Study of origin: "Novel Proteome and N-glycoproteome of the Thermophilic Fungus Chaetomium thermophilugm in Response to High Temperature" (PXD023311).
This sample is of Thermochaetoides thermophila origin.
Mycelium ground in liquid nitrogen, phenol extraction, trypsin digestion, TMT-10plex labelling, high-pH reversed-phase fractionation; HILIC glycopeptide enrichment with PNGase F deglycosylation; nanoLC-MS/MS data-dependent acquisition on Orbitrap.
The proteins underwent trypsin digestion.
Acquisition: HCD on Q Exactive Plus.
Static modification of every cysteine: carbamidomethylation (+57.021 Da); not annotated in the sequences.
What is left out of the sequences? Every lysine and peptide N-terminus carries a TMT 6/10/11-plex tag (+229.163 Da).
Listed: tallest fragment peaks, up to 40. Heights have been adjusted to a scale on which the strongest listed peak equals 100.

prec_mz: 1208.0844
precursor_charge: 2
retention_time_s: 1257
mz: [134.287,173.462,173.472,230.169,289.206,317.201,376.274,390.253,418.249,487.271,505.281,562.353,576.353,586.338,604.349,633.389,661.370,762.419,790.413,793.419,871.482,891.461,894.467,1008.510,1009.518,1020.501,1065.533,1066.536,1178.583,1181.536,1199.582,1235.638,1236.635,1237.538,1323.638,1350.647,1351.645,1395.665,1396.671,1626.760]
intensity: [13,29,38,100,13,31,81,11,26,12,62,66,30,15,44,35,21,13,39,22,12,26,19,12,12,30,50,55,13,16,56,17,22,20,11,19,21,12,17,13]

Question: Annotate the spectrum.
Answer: 376.27 -> y1 +K; 562.35 -> y2 +W; 633.39 -> y3 +A; 793.42 -> y4 +C; 894.47 -> y5 +T; 1008.51 -> y6 +N; 1065.53 -> y7 +G; 1235.64 -> y9 +GI; 1395.67 -> y10 +C; 317.20 -> b1 +S; 418.25 -> b2 +T; 505.28 -> b3 +S; 604.35 -> b4 +V; 661.37 -> b5 +G; 790.41 -> b6 +E; 891.46 -> b7 +T; 1020.50 -> b8 +E; 1350.65 -> b11 +CGI; 487.27 -> b3-H2O; 586.34 -> b4-H2O; 289.21 -> a1; 390.25 -> a2; 576.35 -> a4; 762.42 -> a6; 1199.58 -> precursor-NH3 2+; 230.17 -> whole tag; 1009.52 -> y6 iso1; 1066.54 -> y7 iso1; 1236.64 -> y9 iso1; 1351.65 -> b11 iso1; 1396.67 -> y10 iso1

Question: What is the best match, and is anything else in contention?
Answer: STSVGETECGIGNTCAWK 0.99

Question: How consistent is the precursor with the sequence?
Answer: Computed m/z 1208.0879, giving -2.9 ppm error.

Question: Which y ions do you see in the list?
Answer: y1, y2, y3, y4, y5, y6, y7, y9 and y10.

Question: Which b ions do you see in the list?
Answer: b1, b2, b3, b4, b5, b6, b7, b8 and b11.

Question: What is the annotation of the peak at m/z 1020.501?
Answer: The peak at m/z 1020.501 comes from b8, that is, the first 8 residues (STSVGETE), charge 1+.